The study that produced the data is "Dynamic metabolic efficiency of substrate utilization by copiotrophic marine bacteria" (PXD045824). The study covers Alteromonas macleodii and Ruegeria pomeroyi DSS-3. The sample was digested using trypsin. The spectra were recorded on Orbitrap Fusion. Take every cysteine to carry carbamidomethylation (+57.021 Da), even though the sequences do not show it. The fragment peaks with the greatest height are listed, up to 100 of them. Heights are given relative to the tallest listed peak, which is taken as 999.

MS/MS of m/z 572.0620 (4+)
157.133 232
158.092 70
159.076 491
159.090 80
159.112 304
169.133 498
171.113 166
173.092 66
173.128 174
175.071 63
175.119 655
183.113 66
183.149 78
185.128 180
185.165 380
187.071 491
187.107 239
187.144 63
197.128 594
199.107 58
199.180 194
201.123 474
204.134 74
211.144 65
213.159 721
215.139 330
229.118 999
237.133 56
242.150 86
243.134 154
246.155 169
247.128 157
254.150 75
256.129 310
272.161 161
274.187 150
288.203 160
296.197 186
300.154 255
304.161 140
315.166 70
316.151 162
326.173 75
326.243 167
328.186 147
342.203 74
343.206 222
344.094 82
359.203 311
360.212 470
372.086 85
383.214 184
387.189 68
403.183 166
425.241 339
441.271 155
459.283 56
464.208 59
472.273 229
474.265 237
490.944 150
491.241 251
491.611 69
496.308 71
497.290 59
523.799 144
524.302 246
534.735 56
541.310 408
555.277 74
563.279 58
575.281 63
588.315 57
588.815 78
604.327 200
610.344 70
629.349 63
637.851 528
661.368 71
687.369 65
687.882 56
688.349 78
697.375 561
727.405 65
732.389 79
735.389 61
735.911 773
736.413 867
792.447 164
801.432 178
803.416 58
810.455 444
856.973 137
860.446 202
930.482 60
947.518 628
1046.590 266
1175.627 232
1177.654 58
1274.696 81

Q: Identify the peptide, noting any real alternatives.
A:
1) DAISSVELPVVEVHLSNIHAR (confidence 99%)

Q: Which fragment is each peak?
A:
158.092	y1-NH3
159.076	a2
175.119	y1
187.071	b2
246.155	y2
272.161	a3
296.197	internal PVV
300.154	b3
315.166	internal LSN
316.151	internal SVE
328.186	internal VVE
342.203	internal VEL
383.214	y3
387.189	b4
403.183	internal SSVE
425.241	internal PVVE
474.265	y8++
490.944	y13+++
496.308	y4
523.799	y9++
555.277	b6-H2O
588.315	y10++
588.815	y10++ 13C
610.344	y5
629.349	y11-NH3++
637.851	y11++
661.368	internal PVVEVH
697.375	y6
727.405	y13-NH3++
735.911	y13++
736.413	y13++ 13C
792.447	y14++
810.455	y7
856.973	y15++
930.482	y8-NH3
947.518	y8
1046.590	y9
1175.627	y10
1274.696	y11